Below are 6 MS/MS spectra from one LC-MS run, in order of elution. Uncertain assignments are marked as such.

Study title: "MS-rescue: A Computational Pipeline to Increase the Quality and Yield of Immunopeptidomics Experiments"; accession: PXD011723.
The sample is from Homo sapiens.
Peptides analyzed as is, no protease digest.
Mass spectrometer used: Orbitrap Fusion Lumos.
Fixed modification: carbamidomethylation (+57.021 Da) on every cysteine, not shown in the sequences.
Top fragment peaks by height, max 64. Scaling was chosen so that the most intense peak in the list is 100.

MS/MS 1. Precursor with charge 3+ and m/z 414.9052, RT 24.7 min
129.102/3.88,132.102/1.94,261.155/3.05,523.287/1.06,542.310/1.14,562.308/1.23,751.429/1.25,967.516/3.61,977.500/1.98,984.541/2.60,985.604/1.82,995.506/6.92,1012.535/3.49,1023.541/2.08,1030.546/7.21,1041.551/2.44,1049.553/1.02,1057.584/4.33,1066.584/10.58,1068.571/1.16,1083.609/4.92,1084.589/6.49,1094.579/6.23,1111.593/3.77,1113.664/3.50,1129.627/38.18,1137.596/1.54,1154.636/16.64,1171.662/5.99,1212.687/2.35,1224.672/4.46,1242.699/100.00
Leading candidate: none found

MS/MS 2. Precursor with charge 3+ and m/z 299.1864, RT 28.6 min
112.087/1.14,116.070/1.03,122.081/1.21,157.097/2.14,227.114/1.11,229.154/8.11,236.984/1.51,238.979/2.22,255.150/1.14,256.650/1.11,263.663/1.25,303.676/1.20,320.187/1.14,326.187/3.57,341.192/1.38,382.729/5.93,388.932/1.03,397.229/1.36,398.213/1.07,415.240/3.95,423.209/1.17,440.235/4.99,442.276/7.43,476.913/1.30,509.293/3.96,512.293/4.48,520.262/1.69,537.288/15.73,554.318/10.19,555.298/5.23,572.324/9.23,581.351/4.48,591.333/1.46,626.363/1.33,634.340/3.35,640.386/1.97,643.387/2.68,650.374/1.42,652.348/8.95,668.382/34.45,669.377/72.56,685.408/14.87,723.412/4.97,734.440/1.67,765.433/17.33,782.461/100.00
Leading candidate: unassigned

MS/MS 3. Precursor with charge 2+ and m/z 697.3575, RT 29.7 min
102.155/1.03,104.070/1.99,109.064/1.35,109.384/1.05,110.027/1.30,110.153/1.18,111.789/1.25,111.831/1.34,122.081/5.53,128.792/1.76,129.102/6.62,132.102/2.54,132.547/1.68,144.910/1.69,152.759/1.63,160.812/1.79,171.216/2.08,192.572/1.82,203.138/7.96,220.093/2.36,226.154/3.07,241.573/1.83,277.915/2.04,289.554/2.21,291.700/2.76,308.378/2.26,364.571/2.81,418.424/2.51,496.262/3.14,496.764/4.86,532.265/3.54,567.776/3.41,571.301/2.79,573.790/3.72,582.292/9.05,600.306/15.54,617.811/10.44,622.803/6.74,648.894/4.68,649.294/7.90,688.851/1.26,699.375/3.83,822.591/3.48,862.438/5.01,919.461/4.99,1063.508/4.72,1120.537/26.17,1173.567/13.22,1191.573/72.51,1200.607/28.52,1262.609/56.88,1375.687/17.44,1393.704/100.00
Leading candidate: KPKGSSGGYGSGGAAL (prob. 0.99)
Chemical formula: C59H96N18O21
Peaks accounted for: {"132.102": "y1+", "203.138": "y2+", "226.154": "b2+", "622.803": "b15-H2O++", "699.375": "b8+", "862.438": "b9+", "919.461": "b10+", "1063.508": "b12+", "1120.537": "b13+", "1173.567": "b14-H2O+", "1191.573": "b14+", "1262.609": "b15+", "1393.704": "p+"}

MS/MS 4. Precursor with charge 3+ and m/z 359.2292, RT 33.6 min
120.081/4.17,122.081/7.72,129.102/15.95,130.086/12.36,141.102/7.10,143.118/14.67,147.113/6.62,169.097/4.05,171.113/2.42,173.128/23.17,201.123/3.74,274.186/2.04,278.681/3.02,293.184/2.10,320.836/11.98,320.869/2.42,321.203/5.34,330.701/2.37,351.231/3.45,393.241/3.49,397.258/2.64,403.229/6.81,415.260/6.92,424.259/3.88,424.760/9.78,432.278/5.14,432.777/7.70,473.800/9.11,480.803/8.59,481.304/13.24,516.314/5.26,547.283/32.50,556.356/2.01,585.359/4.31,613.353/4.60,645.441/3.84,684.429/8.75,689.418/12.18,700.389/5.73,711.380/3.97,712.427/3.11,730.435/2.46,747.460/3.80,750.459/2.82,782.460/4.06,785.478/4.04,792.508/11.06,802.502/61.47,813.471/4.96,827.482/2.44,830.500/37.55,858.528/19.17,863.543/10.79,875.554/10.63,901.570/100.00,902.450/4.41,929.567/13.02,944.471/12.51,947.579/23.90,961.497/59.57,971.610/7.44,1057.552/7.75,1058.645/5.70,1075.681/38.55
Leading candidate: KVFRGNKVK (prob. 0.95)
Chemical formula: C49H86N16O11
Peaks accounted for: {"120.081": "Imm-F", "129.102": "y1-H2O+", "130.086": "y1-NH3+", "147.113": "y1+", "424.760": "y7++", "802.502": "a7+", "813.471": "b7-NH3+", "830.500": "b7+", "901.570": "a8+", "929.567": "b8+", "947.579": "y8+", "1075.681": "p+"}

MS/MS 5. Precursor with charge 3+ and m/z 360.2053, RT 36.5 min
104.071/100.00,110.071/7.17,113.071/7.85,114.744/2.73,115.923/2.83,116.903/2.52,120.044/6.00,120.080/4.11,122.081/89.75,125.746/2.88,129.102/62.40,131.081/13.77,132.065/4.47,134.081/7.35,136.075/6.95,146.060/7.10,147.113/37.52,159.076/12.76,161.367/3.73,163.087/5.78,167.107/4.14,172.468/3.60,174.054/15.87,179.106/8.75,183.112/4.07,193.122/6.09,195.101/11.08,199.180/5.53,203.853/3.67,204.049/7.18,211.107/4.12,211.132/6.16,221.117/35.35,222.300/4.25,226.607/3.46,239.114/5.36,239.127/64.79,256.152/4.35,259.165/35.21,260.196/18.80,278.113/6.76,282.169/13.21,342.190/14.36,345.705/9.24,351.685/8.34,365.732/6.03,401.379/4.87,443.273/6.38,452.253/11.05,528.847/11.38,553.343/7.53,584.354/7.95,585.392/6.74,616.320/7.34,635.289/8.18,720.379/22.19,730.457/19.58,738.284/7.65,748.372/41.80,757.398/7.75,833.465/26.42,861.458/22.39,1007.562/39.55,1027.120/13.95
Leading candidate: unknown

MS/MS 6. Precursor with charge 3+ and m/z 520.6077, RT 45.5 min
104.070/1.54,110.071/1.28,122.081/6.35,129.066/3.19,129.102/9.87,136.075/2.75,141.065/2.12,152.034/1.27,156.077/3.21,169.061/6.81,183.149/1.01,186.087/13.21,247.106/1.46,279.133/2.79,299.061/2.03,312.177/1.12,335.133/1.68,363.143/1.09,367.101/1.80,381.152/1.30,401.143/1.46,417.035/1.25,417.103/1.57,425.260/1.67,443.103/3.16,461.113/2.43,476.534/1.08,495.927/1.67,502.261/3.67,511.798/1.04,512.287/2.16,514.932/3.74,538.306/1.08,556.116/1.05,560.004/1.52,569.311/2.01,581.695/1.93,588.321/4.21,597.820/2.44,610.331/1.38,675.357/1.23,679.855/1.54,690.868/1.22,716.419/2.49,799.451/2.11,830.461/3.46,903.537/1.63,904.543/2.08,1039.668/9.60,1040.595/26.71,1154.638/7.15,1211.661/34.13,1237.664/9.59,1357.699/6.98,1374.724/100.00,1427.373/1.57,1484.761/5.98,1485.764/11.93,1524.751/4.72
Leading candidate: GQYGNPLNKYIRH (prob. 0.99)
Chemical formula: C70H106N22O19
Peaks accounted for: {"110.071": "Imm-H", "136.075": "Imm-Y", "156.077": "y1+", "169.061": "b2-NH3+", "186.087": "b2+", "312.177": "y2+", "335.133": "internal YGN", "425.260": "y3+", "512.287": "y8-NH3++", "514.932": "p-NH3+++", "569.311": "y9-NH3++", "588.321": "y4+", "597.820": "y10-NH3++", "716.419": "y5+", "830.461": "y6+", "1040.595": "y8+", "1154.638": "y9+", "1211.661": "y10+", "1357.699": "y11-NH3+", "1374.724": "y11+", "1485.764": "y12-NH3+"}